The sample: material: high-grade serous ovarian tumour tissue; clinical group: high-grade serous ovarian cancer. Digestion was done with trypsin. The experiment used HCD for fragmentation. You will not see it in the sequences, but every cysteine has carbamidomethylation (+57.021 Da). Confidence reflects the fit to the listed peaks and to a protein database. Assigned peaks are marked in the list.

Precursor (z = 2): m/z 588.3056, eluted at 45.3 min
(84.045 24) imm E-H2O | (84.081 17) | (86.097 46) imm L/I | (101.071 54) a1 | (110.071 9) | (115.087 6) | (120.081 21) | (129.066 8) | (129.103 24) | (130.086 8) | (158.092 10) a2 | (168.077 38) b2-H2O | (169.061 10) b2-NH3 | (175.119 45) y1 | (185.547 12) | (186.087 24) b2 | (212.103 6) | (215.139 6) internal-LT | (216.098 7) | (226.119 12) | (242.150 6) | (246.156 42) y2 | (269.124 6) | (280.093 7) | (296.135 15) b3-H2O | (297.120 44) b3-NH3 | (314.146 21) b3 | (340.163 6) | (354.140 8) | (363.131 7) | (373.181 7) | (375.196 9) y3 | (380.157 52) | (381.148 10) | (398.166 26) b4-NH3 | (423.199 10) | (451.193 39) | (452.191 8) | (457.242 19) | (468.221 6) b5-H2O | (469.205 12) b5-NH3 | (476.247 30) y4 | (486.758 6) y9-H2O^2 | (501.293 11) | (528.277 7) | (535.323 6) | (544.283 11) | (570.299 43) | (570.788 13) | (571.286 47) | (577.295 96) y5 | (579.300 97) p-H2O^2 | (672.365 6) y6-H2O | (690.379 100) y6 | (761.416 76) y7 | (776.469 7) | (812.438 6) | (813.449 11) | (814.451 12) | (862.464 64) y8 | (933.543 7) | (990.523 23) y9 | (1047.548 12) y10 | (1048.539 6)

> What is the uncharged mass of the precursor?
From (m/z − 1.00728) × 2 we get 1174.597 Da.

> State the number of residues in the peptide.
The peptide has 11 residues.

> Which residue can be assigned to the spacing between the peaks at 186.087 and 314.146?
That is a gap of 128.059, so it matches glutamine (Q) (residue mass 128.059).

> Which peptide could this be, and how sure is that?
{"QGQTALTTEAR": "99%"}

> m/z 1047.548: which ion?
The signal at m/z 1047.548 is annotated y10: the last 10 residues (GQTALTTEAR), charge 1+.